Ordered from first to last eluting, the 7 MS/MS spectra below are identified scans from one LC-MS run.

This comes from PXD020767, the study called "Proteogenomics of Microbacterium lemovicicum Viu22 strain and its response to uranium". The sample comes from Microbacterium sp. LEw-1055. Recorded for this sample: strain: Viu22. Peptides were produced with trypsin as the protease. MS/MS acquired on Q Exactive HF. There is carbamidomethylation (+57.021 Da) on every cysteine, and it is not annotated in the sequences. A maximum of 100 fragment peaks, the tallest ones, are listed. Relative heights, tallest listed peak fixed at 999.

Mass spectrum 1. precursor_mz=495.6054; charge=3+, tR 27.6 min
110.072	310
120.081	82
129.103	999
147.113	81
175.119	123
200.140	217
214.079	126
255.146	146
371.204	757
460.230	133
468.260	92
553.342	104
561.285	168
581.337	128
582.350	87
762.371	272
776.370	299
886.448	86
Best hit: RVDPLKSQTGMPR (99%)
Formula: C62H109N21O19S
Precursor mass error: +1.0 ppm
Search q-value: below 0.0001
Assigned peaks: 175.119 (y1) | 255.146 (y2-NH3) | 371.204 (b3) | 460.230 (y4) | 468.260 (b4) | 553.342 (a5) | 561.285 (y5) | 581.337 (b5) | 776.370 (y7) | 886.448 (y8-H2O)

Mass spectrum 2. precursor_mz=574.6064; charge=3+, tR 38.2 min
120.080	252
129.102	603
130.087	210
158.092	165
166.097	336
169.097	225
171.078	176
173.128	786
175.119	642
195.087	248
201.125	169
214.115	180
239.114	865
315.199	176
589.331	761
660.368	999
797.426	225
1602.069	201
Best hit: HTVIDDEDHAAELTR (90%)
Formula: C71H112N22O28
Precursor mass error: -2.5 ppm
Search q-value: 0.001
Assigned peaks: 158.092 (y1-NH3) | 173.128 (internal TV-CO) | 175.119 (y1) | 201.125 (internal TV) | 239.114 (b2) | 589.331 (y5) | 660.368 (y6) | 797.426 (y7)

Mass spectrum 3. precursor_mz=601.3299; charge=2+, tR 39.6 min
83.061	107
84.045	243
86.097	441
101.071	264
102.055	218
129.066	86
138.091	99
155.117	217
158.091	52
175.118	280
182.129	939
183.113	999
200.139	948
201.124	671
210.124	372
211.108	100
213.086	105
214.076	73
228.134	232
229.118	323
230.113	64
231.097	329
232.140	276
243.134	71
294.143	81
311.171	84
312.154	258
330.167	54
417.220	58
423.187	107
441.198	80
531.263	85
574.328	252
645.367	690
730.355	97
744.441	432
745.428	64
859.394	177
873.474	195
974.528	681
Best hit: QVTEVATQIGR (99%)
Formula: C50H88N16O18
Precursor mass error: -0.8 ppm
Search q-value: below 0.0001
Assigned peaks: 84.045 (Imm-E-H2O) | 86.097 (Imm-L/I) | 101.071 (a1) | 102.055 (Imm-E) | 158.091 (y1-NH3) | 175.118 (y1) | 183.113 (internal VT-H2O) | 200.139 (a2) | 201.124 (internal VT) | 210.124 (b2-H2O) | 211.108 (b2-NH3) | 213.086 (internal TE-H2O) | 228.134 (b2) | 230.113 (internal TQ) | 231.097 (internal TE) | 232.140 (y2) | 311.171 (b3-H2O) | 312.154 (b3-NH3) | 330.167 (internal VTE) | 441.198 (b4-NH3) | 574.328 (y5) | 645.367 (y6) | 744.441 (y7) | 873.474 (y8) | 974.528 (y9)
Further peaks fit a co-eluting peptide: DLLEAQNGGAGR (2+, m/z 600.80): 229.118 (b2) | 417.220 (y5) | 531.263 (y6) | 730.355 (y8) | 859.394 (y9)

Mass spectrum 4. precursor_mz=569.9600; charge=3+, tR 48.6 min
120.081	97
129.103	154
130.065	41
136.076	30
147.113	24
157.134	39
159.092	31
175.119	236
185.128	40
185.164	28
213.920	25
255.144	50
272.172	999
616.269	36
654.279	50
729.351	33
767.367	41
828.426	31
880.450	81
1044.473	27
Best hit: AGTASHEILVIDNDPR (90%)
Formula: C72H118N22O26
Precursor mass error: -0.3 ppm
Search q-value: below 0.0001
Assigned peaks: 175.119 (y1) | 255.144 (y2-NH3) | 272.172 (y2) | 616.269 (y5) | 654.279 (b7) | 729.351 (y6) | 767.367 (b8) | 828.426 (y7) | 880.450 (b9)

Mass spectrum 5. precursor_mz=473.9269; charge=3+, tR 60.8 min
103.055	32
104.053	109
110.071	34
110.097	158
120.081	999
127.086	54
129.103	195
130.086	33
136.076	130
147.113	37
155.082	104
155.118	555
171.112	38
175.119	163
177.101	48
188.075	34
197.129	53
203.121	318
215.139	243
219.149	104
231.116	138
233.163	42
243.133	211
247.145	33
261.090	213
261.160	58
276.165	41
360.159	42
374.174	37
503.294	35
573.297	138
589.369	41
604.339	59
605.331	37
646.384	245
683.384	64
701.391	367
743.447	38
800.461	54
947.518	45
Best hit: VMEIFVPTAERK (99%)
Formula: C64H106N16O18S
Precursor mass error: -0.2 ppm
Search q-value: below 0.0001
Assigned peaks: 104.053 (Imm-M) | 120.081 (Imm-F) | 129.103 (y1-H2O) | 130.086 (y1-NH3) | 147.113 (y1) | 197.129 (internal VP) | 203.121 (a2) | 215.139 (internal EI-CO) | 219.149 (internal FV-CO) | 231.116 (b2) | 233.163 (internal IF-CO) | 243.133 (internal EI) | 247.145 (internal FV) | 261.090 (internal ME) | 261.160 (internal IF) | 360.159 (b3) | 374.174 (internal MEI) | 503.294 (y4) | 604.339 (y5) | 683.384 (y6-H2O) | 701.391 (y6) | 800.461 (y7) | 947.518 (y8)

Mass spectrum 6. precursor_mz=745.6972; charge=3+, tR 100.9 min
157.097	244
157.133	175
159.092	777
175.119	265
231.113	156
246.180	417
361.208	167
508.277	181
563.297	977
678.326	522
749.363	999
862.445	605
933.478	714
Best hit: WDTAASGAASEGVVAIADGMTVR (90%)
Formula: C94H151N27O34S
Precursor mass error: +2.7 ppm
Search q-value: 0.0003
Assigned peaks: 157.097 (internal GV) | 159.092 (Imm-W) | 175.119 (y1) | 563.297 (y5) | 678.326 (y6) | 749.363 (y7) | 862.445 (y8) | 933.478 (y9)

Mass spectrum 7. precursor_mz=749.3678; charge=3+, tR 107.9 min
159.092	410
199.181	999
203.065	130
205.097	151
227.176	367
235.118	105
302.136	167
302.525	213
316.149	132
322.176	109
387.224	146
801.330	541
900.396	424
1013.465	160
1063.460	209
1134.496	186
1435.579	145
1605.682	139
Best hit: LLSDVIGLDWAYVHEEACR (90%)
Formula: C100H152N26O31S
Precursor mass error: -1.0 ppm
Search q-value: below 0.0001
Assigned peaks: 159.092 (Imm-W) | 199.181 (a2) | 203.065 (internal SD) | 227.176 (b2) | 302.136 (internal SDV) | 316.149 (internal LSD) | 801.330 (y6) | 900.396 (y7) | 1063.460 (y8) | 1134.496 (y9)